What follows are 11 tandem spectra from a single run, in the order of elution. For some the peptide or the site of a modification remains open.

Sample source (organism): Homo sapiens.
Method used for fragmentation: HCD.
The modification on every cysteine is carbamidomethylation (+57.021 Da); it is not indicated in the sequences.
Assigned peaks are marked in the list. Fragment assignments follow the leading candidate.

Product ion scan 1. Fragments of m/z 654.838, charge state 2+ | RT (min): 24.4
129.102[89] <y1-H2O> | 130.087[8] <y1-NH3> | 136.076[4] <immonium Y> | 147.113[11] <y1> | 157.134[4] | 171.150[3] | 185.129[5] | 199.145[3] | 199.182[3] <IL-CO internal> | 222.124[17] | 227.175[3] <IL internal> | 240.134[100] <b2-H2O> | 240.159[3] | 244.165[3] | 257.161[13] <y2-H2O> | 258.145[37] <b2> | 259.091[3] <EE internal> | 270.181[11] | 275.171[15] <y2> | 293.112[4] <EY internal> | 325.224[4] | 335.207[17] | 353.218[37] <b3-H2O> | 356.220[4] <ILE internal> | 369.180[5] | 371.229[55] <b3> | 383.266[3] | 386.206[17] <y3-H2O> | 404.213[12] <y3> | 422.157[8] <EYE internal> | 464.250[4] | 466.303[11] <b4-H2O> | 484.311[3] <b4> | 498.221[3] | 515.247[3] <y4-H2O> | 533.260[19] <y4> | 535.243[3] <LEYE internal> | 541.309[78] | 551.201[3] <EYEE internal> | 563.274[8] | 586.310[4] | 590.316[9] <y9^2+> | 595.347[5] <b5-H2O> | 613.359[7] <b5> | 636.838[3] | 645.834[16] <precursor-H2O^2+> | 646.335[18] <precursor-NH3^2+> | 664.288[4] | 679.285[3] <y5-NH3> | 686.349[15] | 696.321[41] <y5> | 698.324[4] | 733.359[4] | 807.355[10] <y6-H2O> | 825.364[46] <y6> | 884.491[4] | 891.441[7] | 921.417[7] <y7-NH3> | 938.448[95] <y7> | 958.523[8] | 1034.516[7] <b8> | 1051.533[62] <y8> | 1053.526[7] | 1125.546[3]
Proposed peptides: {"Q[Deamidated]KILEYEEQK": 0.99}
Molecular formula: C58H93N13O21
From protein: DENN domain-containing protein 2D (DENND2D, Q9H6A0)
Observed mass: 1307.661 Da

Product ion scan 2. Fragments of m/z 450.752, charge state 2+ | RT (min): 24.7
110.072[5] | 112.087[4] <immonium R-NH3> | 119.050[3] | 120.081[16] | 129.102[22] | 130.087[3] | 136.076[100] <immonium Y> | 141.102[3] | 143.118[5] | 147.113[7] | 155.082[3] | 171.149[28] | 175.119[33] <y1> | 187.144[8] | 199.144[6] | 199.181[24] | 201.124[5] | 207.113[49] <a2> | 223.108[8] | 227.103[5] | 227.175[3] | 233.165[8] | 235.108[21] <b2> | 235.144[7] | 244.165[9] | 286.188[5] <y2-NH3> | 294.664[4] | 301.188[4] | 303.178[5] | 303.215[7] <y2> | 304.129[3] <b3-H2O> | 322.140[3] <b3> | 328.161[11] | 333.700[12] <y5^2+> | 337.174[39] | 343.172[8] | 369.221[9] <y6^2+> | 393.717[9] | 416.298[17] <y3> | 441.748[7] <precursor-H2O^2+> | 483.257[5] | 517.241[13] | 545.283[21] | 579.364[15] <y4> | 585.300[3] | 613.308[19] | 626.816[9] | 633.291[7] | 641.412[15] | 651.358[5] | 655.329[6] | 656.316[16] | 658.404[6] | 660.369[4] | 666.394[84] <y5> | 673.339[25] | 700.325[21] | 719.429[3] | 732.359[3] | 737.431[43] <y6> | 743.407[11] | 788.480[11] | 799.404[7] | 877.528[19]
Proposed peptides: {"YASYIKR": 0.99}
Molecular formula: C42H65N11O11
From protein: DENN domain-containing protein 2D (DENND2D, Q9H6A0)
Observed mass: 899.489 Da

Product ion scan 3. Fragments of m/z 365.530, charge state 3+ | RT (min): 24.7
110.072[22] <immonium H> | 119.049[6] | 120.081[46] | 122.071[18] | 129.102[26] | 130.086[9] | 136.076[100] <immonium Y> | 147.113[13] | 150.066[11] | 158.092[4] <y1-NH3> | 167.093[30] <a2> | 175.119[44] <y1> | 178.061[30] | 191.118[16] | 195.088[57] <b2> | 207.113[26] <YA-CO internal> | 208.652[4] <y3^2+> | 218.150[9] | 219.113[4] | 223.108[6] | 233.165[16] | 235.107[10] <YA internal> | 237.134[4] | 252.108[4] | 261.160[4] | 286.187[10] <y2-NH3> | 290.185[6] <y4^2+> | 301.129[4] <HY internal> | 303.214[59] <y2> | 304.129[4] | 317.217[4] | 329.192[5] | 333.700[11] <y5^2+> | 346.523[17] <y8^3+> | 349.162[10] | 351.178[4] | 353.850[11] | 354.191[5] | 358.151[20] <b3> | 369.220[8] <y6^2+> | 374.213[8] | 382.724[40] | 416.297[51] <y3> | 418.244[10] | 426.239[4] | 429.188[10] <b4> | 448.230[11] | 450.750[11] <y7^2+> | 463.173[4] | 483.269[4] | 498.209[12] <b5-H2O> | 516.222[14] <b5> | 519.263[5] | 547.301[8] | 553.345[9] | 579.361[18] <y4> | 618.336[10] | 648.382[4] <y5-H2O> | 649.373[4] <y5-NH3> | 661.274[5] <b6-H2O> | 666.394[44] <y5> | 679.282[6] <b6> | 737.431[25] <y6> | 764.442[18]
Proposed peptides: {"GHYASYIKR": 0.99}
Molecular formula: C50H75N15O13
From protein: DENN domain-containing protein 2D (DENND2D, Q9H6A0)
Observed mass: 1093.568 Da

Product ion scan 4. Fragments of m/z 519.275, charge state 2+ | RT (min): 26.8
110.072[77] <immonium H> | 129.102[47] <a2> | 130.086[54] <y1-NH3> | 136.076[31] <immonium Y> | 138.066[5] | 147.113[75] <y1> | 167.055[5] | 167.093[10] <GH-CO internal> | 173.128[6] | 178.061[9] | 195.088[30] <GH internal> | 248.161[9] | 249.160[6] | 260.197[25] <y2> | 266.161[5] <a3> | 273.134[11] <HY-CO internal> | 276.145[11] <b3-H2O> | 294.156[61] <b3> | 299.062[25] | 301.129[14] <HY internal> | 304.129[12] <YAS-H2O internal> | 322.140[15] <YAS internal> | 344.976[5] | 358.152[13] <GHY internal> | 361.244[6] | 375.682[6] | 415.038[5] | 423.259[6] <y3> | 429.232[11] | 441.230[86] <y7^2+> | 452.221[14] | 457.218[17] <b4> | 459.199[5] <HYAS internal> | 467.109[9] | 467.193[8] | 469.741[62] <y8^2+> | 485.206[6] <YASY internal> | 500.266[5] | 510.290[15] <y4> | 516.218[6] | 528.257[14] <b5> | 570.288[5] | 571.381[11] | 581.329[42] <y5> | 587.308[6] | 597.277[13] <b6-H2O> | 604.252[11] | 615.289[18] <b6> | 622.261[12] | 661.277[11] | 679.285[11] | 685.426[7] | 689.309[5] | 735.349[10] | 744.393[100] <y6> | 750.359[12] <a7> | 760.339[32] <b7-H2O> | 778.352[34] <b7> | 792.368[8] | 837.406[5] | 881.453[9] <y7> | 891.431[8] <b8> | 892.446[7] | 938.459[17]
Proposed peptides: {"VGHYASYIK": 0.99}
Molecular formula: C49H72N12O13
From protein: DENN domain-containing protein 2D (DENND2D, Q9H6A0)
Observed mass: 1036.535 Da

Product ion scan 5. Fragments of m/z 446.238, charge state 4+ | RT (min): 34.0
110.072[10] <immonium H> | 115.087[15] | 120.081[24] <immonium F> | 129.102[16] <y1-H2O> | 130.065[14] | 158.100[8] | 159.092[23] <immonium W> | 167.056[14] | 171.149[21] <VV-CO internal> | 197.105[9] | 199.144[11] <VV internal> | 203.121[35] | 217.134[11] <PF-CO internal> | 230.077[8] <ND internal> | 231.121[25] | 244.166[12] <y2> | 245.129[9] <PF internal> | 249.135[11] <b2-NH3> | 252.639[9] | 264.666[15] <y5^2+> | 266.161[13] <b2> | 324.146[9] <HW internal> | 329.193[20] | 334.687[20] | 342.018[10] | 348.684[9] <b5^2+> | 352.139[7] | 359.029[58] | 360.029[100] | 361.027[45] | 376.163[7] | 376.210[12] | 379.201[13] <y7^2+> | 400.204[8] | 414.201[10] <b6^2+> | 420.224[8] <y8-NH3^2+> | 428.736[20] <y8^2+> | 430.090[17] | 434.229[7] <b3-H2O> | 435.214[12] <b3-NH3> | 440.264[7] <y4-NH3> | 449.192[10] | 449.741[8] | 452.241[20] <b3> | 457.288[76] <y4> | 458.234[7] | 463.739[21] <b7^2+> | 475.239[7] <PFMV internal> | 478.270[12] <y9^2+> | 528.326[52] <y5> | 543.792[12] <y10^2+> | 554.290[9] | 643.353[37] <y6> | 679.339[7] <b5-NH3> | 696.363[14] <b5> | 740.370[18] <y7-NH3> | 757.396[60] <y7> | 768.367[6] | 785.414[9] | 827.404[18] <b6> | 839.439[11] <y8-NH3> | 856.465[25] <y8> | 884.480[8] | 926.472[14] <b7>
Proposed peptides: {"KHWPFMVVNDAGRPK": 0.99}
Molecular formula: C82H124N24O19S
From protein: Heat shock cognate 71 kDa protein (HSPA8, P11142)
Observed mass: 1780.923 Da

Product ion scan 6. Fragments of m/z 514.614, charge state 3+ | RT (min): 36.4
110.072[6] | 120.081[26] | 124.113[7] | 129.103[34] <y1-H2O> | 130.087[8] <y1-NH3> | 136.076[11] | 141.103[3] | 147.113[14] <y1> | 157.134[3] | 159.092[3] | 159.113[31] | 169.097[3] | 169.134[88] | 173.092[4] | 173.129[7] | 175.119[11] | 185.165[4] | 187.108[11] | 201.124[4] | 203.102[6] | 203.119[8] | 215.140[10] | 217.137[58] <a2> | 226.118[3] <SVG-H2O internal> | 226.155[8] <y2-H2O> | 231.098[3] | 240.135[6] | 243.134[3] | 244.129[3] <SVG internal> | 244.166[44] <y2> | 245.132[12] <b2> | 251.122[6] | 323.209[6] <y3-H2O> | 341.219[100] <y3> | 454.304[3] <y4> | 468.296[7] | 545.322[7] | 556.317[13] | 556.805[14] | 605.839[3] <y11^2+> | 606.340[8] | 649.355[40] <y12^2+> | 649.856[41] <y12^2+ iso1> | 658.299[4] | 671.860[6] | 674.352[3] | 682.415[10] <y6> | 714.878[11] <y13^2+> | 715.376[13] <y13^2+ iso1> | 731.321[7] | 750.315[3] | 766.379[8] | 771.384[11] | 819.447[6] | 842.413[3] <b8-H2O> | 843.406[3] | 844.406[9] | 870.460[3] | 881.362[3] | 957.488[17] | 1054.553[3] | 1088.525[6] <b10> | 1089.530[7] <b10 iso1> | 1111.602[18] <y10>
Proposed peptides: {"LMSVGDEKDILPPK": 0.99}
Molecular formula: C68H116N16O22S
From protein: DENN domain-containing protein 2D (DENND2D, Q9H6A0)
Observed mass: 1540.820 Da

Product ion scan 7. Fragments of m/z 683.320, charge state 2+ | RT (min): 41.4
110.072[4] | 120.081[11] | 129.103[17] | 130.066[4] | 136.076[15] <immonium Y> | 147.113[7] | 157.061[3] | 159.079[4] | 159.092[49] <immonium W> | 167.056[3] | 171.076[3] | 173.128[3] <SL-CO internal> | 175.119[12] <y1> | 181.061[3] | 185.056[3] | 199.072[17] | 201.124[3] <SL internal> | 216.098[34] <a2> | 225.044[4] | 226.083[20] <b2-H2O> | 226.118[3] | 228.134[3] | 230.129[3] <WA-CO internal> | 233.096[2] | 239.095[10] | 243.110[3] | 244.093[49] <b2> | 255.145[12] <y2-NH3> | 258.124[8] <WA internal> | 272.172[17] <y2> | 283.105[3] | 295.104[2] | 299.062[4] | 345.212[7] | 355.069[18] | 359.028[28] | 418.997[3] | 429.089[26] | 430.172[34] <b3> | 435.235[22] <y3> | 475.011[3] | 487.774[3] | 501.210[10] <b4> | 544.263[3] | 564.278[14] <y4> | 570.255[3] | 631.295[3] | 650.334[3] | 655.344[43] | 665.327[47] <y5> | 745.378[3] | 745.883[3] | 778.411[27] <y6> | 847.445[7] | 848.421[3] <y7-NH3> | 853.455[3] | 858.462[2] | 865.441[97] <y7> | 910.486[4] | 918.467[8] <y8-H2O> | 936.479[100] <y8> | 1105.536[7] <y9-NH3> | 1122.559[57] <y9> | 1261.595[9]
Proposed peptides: {"NEWASLTEYPR": 0.90}
Molecular formula: C61H88N16O20
From protein: DENN domain-containing protein 2D (DENND2D, Q9H6A0)
Observed mass: 1364.625 Da

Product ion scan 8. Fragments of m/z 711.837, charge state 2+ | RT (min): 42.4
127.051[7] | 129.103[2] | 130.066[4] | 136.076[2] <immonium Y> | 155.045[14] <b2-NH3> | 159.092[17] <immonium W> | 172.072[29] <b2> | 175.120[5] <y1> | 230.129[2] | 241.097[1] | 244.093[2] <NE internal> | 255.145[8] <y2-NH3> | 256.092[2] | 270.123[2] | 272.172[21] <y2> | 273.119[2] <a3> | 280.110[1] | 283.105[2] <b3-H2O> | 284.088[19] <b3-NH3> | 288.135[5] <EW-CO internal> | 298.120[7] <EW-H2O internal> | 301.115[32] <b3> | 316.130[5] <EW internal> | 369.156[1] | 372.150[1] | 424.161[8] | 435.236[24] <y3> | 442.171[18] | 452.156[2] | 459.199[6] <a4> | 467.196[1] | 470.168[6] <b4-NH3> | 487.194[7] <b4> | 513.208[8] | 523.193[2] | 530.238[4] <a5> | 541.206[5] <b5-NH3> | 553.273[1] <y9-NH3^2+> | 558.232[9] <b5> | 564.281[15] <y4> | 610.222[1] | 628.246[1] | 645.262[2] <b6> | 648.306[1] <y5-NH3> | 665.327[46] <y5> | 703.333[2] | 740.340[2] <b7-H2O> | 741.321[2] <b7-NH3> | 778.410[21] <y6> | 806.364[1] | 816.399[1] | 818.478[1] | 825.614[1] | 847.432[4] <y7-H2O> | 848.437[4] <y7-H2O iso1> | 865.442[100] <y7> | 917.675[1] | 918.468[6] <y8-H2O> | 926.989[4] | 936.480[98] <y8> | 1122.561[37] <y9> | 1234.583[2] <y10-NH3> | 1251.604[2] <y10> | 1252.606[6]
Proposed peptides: {"GNEWASLTEYPR": 0.99}
Molecular formula: C63H91N17O21
From protein: DENN domain-containing protein 2D (DENND2D, Q9H6A0)
Observed mass: 1421.659 Da

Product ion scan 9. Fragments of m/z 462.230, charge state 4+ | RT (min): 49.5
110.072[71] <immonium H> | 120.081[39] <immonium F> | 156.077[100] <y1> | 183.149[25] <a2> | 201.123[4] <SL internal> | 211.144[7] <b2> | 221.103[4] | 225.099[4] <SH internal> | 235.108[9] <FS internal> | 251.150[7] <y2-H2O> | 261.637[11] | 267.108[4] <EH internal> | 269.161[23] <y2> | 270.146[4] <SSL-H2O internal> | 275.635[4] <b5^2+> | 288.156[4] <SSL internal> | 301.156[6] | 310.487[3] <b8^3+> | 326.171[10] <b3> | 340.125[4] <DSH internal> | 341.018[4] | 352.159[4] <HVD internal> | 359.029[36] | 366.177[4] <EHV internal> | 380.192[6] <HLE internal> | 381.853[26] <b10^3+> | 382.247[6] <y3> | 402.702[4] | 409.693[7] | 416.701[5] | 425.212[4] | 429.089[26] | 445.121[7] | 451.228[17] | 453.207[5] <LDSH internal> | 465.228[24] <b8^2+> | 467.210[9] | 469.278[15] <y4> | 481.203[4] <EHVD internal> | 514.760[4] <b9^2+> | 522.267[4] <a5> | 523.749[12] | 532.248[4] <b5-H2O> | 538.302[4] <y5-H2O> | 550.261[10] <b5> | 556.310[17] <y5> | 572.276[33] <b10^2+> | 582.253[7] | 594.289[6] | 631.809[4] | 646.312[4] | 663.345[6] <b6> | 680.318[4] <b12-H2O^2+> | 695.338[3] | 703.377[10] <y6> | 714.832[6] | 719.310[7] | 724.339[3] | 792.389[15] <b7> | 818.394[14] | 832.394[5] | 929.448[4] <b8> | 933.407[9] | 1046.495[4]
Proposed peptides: {"PLDSHLEHVDFSSLLH": 0.90}
Molecular formula: C83H124N22O26
From protein: DENN domain-containing protein 2D (DENND2D, Q9H6A0)
Observed mass: 1844.891 Da

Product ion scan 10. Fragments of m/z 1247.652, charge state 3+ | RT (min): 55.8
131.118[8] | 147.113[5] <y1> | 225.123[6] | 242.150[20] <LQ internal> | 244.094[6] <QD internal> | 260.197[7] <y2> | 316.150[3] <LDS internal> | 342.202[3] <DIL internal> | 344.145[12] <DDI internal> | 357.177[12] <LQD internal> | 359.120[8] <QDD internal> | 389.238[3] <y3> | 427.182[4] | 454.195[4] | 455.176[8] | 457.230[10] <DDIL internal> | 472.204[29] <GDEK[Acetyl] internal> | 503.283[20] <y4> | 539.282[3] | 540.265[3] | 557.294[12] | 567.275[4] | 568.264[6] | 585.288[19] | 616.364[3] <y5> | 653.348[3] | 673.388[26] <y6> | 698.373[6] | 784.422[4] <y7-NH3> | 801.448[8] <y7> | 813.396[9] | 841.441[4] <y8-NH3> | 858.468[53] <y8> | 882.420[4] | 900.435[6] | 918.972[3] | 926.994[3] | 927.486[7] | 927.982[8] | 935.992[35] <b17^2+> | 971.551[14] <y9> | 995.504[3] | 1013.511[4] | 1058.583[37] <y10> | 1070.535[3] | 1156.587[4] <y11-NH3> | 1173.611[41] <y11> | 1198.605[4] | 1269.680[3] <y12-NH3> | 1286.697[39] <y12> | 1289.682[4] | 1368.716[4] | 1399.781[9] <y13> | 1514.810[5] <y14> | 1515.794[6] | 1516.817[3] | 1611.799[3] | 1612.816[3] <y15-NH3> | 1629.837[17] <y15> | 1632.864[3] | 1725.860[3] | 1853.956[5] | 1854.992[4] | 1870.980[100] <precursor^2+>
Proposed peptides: {"GTFLMSVGDEK[Acetyl]DILPPKLQDDILDSLGQGINELK": 0.65, "GTFLMSVGDEKDILPPK[Acetyl]LQDDILDSLGQGINELK": 0.25}
These differ only in where the modification sits.
From protein: DENN domain-containing protein 2D (DENND2D, Q9H6A0)
Observed mass: 3739.934 Da

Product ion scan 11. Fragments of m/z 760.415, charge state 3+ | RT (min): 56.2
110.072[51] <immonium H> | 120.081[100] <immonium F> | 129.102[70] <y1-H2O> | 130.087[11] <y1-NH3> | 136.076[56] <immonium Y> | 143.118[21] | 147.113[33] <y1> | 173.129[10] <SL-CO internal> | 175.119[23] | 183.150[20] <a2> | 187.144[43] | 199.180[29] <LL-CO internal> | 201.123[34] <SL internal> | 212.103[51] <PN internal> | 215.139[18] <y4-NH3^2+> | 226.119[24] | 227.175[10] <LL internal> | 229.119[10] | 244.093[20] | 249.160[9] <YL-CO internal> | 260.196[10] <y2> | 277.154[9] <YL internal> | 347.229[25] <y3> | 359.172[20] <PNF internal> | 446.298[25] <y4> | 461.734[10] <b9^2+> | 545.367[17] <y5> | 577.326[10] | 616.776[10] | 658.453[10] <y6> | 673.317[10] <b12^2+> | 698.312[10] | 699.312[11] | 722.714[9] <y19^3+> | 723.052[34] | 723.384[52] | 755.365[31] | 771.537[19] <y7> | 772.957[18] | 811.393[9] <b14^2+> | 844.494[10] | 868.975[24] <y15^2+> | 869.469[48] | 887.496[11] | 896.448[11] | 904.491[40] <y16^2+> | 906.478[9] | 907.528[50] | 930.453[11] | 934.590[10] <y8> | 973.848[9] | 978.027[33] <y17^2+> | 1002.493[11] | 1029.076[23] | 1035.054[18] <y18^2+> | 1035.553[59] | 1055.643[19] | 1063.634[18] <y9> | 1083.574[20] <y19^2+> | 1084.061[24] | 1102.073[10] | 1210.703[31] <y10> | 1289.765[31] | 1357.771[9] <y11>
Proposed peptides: {"LPNFAGGQHFFEYLLVVSLK": 0.99}
Molecular formula: C111H163N25O27
From protein: DENN domain-containing protein 2D (DENND2D, Q9H6A0)
Observed mass: 2278.223 Da